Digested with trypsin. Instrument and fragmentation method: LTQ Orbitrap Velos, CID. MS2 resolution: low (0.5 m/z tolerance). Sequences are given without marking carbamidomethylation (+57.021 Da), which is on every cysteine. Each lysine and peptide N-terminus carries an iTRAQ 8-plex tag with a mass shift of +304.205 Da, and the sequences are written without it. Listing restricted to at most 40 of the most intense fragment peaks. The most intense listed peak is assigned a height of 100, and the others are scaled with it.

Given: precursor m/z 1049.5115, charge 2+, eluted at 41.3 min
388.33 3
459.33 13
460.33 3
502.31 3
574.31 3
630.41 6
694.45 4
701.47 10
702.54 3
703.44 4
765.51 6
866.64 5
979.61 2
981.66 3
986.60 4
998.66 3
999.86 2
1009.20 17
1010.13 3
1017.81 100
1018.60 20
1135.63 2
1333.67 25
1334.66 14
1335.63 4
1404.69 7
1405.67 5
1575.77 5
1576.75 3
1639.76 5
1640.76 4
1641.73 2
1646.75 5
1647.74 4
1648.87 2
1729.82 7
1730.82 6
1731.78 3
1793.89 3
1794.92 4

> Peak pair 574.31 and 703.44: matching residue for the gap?
Delta = 129.13; match: glutamate (E) (residue mass 129.04).

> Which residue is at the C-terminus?
Arginine, i.e. R.

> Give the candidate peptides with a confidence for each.
M(+15.99)NQAPTVGFEEDVGQR
P(correct): 0.99
Close rivals: -

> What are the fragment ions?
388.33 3 none
459.33 13 y4
460.33 3 y4 M+1
502.31 3 none
574.31 3 y5
630.41 6 none
694.45 4 b3
701.47 10 none
702.54 3 none
703.44 4 y6
765.51 6 b4
866.64 5 none
979.61 2 y8
981.66 3 none
986.60 4 none
998.66 3 none
999.86 2 none
1009.20 17 none
1010.13 3 none
1017.81 100 none
1018.60 20 none
1135.63 2 y10
1333.67 25 y12
1334.66 14 y12 M+1
1335.63 4 none
1404.69 7 y13
1405.67 5 y13 M+1
1575.77 5 none
1576.75 3 none
1639.76 5 b12
1640.76 4 b12 M+1
1641.73 2 none
1646.75 5 y15
1647.74 4 y15 M+1
1648.87 2 none
1729.82 7 none
1730.82 6 none
1731.78 3 none
1793.89 3 none
1794.92 4 none

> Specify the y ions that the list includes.
y4, y5, y6, y8, y10, y12, y13 and y15.